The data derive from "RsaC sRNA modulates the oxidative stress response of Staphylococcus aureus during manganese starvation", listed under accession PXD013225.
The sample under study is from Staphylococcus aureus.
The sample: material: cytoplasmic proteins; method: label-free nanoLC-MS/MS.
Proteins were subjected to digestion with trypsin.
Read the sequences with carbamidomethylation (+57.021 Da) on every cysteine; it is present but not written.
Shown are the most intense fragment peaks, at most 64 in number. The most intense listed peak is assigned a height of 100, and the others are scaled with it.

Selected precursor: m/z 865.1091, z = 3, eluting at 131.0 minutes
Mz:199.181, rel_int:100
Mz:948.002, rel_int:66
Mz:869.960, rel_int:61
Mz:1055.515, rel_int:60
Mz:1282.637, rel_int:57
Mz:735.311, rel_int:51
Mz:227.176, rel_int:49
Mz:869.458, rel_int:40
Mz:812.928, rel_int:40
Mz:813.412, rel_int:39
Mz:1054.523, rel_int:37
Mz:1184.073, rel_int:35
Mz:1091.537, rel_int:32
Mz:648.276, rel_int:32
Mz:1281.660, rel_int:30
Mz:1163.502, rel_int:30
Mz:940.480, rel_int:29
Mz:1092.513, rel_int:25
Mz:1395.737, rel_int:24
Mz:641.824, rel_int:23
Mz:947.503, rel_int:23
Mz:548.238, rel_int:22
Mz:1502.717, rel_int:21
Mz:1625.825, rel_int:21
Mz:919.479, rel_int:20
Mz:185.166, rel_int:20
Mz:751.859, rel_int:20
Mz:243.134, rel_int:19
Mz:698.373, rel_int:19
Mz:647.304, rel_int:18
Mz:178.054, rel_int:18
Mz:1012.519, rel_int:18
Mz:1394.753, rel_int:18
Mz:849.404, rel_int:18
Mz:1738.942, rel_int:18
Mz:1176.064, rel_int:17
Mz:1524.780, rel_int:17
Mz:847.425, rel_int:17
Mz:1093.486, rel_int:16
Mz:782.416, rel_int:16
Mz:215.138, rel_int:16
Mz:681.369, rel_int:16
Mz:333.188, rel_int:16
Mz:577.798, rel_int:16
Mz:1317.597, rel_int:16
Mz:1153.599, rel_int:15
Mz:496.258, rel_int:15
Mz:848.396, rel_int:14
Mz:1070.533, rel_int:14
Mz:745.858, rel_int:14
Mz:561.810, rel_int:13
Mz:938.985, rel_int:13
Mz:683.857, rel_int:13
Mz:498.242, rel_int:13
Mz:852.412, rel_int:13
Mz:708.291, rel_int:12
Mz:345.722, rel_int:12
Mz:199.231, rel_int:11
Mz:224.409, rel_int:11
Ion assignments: 333.188 y3, 496.258 y4, 681.369 y6, 782.416 y7, 869.458 y8, 940.480 y9, 1055.515 y10, 577.798 y11^2, 1282.637 y13, 641.824 y13^2, 1395.737 y14, 698.373 y14^2, 1524.780 y15, 1625.825 y16, 813.412 y16^2, 869.960 y17^2, 919.479 y18^2, 948.002 y19^2, 1012.519 y20^2, 1184.073 y23^2, 227.176 b2, 852.412 y8-17, 938.985 y19-18^2, 199.181 a2, 215.138 internal LT, 243.134 internal EL
Rank 1: ILDNNEGVLTELGAVN(deam)ASTGKYTGR
Assignment confidence: fairly high
Runners-up: none found
Theoretical neutral mass: 2592.3031 Da; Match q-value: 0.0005; Order not shown by the fragments: D3-N5, G13-A14, G20-K21, T23-R25